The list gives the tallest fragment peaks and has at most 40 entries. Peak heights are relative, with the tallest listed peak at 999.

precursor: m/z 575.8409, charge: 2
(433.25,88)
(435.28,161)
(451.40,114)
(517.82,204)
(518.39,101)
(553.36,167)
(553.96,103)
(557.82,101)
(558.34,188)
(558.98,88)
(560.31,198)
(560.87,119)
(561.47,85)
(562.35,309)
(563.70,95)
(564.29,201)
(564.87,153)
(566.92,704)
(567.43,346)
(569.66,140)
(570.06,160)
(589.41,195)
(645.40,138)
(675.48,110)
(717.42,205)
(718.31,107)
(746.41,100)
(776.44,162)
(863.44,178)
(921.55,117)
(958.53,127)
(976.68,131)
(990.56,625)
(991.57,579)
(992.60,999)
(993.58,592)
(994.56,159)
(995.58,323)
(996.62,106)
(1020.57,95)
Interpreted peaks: 433.25 = b1; 562.35 = b2; 566.92 = p-H2O²⁺; 589.41 = y5; 675.48 = b3; 776.44 = b4; 863.44 = b5; 958.53 = b6-H2O; 976.68 = b6
Putative IDs:
1. [+304.2071]-QEITSLR (prob. 99%)
Mods: a TMTpro tag on the N-terminus
Elemental formula: C43[13C]7H88N12[15N]2O16
Calculated mass: 1149.6678 Da
Precursor mass error: -0.5 ppm
Protein: Kinesin-like protein KIF14 (KIF14, Q15058)
Organism: Homo sapiens

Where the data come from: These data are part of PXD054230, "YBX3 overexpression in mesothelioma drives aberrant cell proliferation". This one is from Homo sapiens. Sample conditions: material: cultured cells; extract: OOPS interface (RNA-bound proteins); mixed conditions: mesothelioma patient-derived cell lines 7T, 8T, 13T and healthy primary control cells. Cleaved with trypsin. The instrument was Orbitrap Fusion Lumos, and the fragmentation method was CID. Expect fragment mass errors of up to 0.5 m/z.